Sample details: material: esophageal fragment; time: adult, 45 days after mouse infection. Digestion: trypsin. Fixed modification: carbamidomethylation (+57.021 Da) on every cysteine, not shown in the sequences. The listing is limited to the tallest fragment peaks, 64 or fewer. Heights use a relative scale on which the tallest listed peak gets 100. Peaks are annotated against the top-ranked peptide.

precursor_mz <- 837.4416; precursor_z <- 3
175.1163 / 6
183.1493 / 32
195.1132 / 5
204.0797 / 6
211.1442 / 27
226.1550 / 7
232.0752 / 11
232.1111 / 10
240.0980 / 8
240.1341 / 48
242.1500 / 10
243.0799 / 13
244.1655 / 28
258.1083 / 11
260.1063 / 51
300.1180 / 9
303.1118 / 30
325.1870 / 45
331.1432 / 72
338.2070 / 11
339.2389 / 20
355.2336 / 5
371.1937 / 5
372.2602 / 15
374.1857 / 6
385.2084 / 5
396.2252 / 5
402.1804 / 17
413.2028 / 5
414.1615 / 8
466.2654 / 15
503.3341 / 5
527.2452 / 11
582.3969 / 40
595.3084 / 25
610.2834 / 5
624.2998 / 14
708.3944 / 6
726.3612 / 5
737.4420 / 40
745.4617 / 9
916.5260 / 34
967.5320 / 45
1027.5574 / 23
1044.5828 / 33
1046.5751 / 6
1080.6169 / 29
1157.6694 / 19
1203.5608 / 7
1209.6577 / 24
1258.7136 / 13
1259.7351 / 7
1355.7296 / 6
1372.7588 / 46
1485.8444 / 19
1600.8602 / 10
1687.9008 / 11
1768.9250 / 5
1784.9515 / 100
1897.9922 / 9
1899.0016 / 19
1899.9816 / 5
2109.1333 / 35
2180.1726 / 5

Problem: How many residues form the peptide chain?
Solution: 23 residues in total.

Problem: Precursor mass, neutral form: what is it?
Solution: 2509.303 Da, calculated as (m/z − 1.00728) × 3.

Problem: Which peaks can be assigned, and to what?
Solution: PI-28 internal 183.1493 | CA-28 internal 204.0797 | PI internal 211.1442 | y2-18 226.1550 | CA internal 232.0752 | a2 232.1111 | AAP internal 240.1341 | IQ internal 242.1500 | y2 244.1655 | b2 260.1063 | PSD internal 300.1180 | CAA internal 303.1118 | PIN internal 325.1870 | b3 331.1432 | PIK internal 339.2389 | y3-17 355.2336 | y3 372.2602 | a4 374.1857 | APIN internal 396.2252 | b4 402.1804 | PSDI internal 413.2028 | NPSD internal 414.1615 | PSDIN internal 527.2452 | y5 582.3969 | PINPSD internal 624.2998 | b7 726.3612 | y6 745.4617 | y8 916.5260 | y9-17 1027.5574 | y9 1044.5828 | y10 1157.6694 | y11 1258.7136 | y12-17 1355.7296 | y12 1372.7588 | y13 1485.8444 | y14 1600.8602 | y15 1687.9008 | y16 1784.9515 | y17 1899.0016 | y19 2109.1333 | y20 2180.1726

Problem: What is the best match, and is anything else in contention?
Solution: VCAAPINPSDINTIQGNYPIKPK
Match probability: 0.99
Alternatives: none

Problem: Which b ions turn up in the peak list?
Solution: b2, b3, b4 and b7.

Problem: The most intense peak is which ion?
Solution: Ion y16 is the peak at m/z 1784.9515: the last 16 residues (PSDINTIQGNYPIKPK), charge 1+.

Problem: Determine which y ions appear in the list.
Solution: y2, y3, y5, y6, y8, y9, y10, y11, y12, y13, y14, y15, y16, y17, y19 and y20.